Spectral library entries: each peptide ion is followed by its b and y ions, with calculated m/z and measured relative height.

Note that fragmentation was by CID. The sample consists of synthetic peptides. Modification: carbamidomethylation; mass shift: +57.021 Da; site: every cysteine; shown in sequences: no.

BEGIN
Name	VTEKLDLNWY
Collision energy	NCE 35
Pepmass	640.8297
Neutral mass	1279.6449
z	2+
182.08|3 y1
201.12|4 b2
286.18|1 b5^2
330.17|2 b3
368.16|30 y2
400.23|1 b7^2
457.25|3 b8^2
458.26|9 b4
476.25|1 y7^2
482.20|18 y3
550.29|100 b9^2
571.34|17 b5
591.30|4 y9^2
595.29|9 y4
686.37|20 b6
710.31|7 y5
799.46|44 b7
823.40|4 y6
913.50|79 b8
951.49|5 y7
1080.54|14 y8
1099.58|43 b9
1181.58|2 y9
END

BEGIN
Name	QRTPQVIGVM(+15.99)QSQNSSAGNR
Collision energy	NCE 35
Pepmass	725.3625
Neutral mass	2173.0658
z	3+
209.11|1 y4^2
242.14|1 b4^2
285.17|14 b2
289.16|6 y2
296.15|18 y6^2
306.17|7 b5^2
346.18|25 y3
353.17|8 y7^2
355.70|10 b6^2
386.21|13 b3
412.24|24 b7^2
417.20|29 y8^2
417.22|29 y4
440.75|13 b8^2
460.71|4 y9^2
483.27|9 b4
490.29|17 b9^2
504.25|25 y5
524.74|17 y10^2
563.81|34 b10^2
591.28|42 y6
598.26|45 y11^2
611.33|22 b5
627.83|25 b11^2
647.79|32 y12^2
671.35|50 b12^2
676.30|62 y13^2
705.33|46 y7
710.39|100 b6
732.85|3 y14^2
735.38|6 b13^2
782.38|13 y15^2
792.40|21 b14^2
823.48|70 b7
833.39|25 y8
846.41|60 y16^2
879.43|12 b16^2
880.50|32 b8
894.94|22 y17^2
914.95|46 b17^2
920.42|55 y9
943.46|10 b18^2
945.46|23 y18^2
979.57|31 b9
1000.48|29 b19^2
1048.48|28 y10
1126.60|14 b10
1195.51|20 y11
1254.66|4 b11
1294.58|3 y12
1341.69|2 b12
1351.60|25 y13
1464.69|4 y14
END

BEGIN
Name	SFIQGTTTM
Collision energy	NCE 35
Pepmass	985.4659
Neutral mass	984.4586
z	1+
348.19|10 b3
352.15|4 y3
453.20|5 y4
476.25|21 b4
510.22|14 y5
533.27|15 b5
634.32|53 b6
638.28|100 y6
735.37|60 b7
751.37|56 y7
836.41|96 b8
898.43|1 y8
END

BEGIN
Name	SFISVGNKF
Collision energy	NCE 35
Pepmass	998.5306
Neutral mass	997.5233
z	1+
294.18|5 y2
348.19|4 b3
408.22|14 y3
435.22|8 b4
465.25|49 y4
534.29|7 b5
564.31|42 y5
591.31|5 b6
651.35|100 y6
705.36|15 b7
764.43|37 y7
833.45|25 b8
911.50|2 y8
END

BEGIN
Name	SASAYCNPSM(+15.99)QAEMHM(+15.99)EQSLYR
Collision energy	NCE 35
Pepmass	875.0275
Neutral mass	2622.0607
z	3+
246.11|1 b3
317.15|1 b4
338.18|1 y2
398.20|1 y6^2
451.27|1 y3
480.21|3 b5
538.30|1 y4
540.25|1 y8^2
605.77|1 y9^2
640.24|4 b6
666.36|2 y5
670.29|1 y10^2
754.28|4 b7
769.84|21 y12^2
795.40|3 y6
841.32|1 b15^2
843.36|12 y13^2
851.34|2 b8
886.87|4 y14^2
914.84|1 b16^2
935.40|69 y15^2
938.37|1 b9
942.43|1 y7
992.42|53 y16^2
1043.39|1 b18^2
1072.44|100 y17^2
1079.49|1 y8
1085.40|1 b10
1153.97|77 y18^2
1189.49|23 y19^2
1210.53|1 y9
1213.46|1 b11
1224.98|2 b21^2
1233.00|21 y20^2
1268.52|1 y21^2
1284.50|1 b12
1339.58|1 y10
1869.79|1 y15
END

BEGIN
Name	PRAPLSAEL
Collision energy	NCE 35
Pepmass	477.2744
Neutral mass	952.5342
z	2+
254.16|4 b2
261.14|6 y2
268.17|1 b5^2
311.69|1 b6^2
325.20|3 b3
332.18|3 y3
347.21|8 b7^2
411.73|100 b8^2
419.21|3 y4
422.25|1 b4
532.30|1 y5
535.34|15 b5
622.37|10 b6
629.35|3 y6
693.40|39 b7
700.39|4 y7
822.45|18 b8
856.49|1 y8
END

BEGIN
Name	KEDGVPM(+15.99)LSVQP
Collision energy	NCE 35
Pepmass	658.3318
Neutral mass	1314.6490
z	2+
244.13|7 y2
258.14|2 b2
343.20|2 y3
373.17|2 b3
387.18|1 b7^2
430.19|4 b4
430.23|4 y4
487.24|2 b9^2
529.26|100 b5
536.77|7 b10^2
543.31|6 y5
600.80|76 b11^2
626.31|12 b6
690.35|1 y6
773.35|5 b7
787.40|79 y7
886.43|11 b8
886.47|11 y8
943.49|2 y9
973.47|6 b9
1058.52|1 y10
1072.53|28 b10
1187.56|1 y11
1200.59|40 b11
END

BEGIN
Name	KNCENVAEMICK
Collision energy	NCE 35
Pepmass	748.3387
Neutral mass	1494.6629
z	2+
243.15|4 b2
307.14|74 y2
373.17|3 b6^2
376.18|1 y6^2
403.18|8 b3
408.69|2 b7^2
420.23|28 y3
473.21|7 b8^2
532.22|9 b4
538.73|5 b9^2
547.25|2 y9^2
551.27|75 y4
595.27|5 b10^2
627.27|4 y10^2
646.26|8 b5
675.29|8 b11^2
680.31|38 y5
684.29|45 y11^2
751.35|23 y6
816.37|21 b7
850.42|22 y7
945.41|62 b8
964.46|56 y8
1076.45|48 b9
1093.50|33 y9
1189.53|97 b10
1253.53|49 y10
1349.56|24 b11
1367.58|100 y11
END

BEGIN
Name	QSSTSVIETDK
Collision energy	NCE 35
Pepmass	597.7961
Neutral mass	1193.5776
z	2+
216.10|1 b2
262.14|1 y2
303.13|1 b3
303.16|1 y5^2
363.19|4 y3
396.21|1 y7^2
404.18|1 b4
446.73|5 y8^2
490.25|3 y9^2
491.21|100 b5
492.23|21 y4
533.77|2 y10^2
590.28|1 b6
605.31|27 y5
703.36|48 b7
704.38|18 y6
791.41|14 y7
832.40|1 b8
892.46|3 y8
979.49|5 y9
1048.48|1 b10
1066.53|1 y10
END

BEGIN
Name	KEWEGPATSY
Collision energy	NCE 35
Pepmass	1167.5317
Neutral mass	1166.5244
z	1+
370.16|2 y3
444.22|11 b3
538.25|31 y5
573.27|45 b4
595.27|68 y6
630.29|24 b5
724.31|14 y7
727.34|6 b6
798.38|42 b7
899.43|100 b8
910.39|68 y8
986.46|79 b9
1039.44|10 y9
END

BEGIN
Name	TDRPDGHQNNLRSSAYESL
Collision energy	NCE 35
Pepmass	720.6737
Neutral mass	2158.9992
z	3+
217.08|1 b2
219.13|4 y2
293.14|1 b5^2
321.65|1 b6^2
348.18|1 y3
373.18|1 b3
390.18|1 b7^2
454.20|5 b8^2
470.24|1 b4
511.23|3 b9^2
511.24|3 y4
568.25|4 b10^2
570.29|1 y10^2
582.28|2 y5
585.26|15 b5
624.79|4 b11^2
627.31|2 y11^2
642.28|4 b6
669.31|2 y6
691.34|3 y12^2
746.36|1 b13^2
756.34|1 y7
779.34|12 b7
788.38|13 y14^2
789.87|4 b14^2
825.39|25 b15^2
845.89|5 y15^2
894.42|3 y16^2
906.92|40 b16^2
907.40|40 b8
912.44|2 y8
971.44|100 b17^2
972.47|12 y17^2
1014.96|11 b18^2
1025.53|2 y9
1135.49|1 b10
1139.57|1 y10
1248.57|1 b11
1253.61|2 y11
1381.67|1 y12
END